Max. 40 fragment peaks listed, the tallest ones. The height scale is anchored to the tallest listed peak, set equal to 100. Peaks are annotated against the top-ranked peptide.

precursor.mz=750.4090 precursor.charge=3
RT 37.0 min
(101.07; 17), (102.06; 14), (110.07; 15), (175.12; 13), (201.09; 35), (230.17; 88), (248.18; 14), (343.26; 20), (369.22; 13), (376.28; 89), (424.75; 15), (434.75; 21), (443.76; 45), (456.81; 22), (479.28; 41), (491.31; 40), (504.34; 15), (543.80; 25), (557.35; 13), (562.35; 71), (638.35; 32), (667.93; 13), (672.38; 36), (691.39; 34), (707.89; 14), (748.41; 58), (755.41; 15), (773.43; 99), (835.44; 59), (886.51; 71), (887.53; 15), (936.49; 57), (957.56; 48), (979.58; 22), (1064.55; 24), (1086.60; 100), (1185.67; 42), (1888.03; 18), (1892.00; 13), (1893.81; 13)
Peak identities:
mz,ion
376.28,y(1)+ +K[+229.1629]
491.31,y(2)+ +D
562.35,y(3)+ +A
691.39,y(4)+ +E
748.41,y(5)+ +G
835.44,y(6)+ +S
936.49,y(7)+ +T
1064.55,y(8)+ +Q
343.26,b(1)+ +[+229.1629]-L
557.35,b(3)+ +VD
672.38,b(4)+ +D
773.43,b(5)+ +T
886.51,b(6)+ +I
957.56,b(7)+ +A
1086.60,b(8)+ +E
1185.67,b(9)+ +V
755.41,b(5)-H2O+
201.09,internal AE
101.07,imm Q
102.06,imm E
230.17,whole tag
Interpretation: [+229.1629]-LVDDTIAEVQTSGEADK[+229.1629]
Chance of being right: 0.99
Could also be: none close
Modified residues: a TMT 6/10/11-plex tag on the N-terminus and a TMT 6/10/11-plex tag on K17; Molecular formula: C90[13C]8H163N21[15N]2O36; Error: +9.4 ppm

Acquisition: A single TMT-labelled proteomics run of an Erwinia sample, apparently testing acquisition settings (Top10 HCD, isolation width 2, stepped collision energy 45, 60 min gradient). Protein cleavage by trypsin. Fragmentation mode: HCD.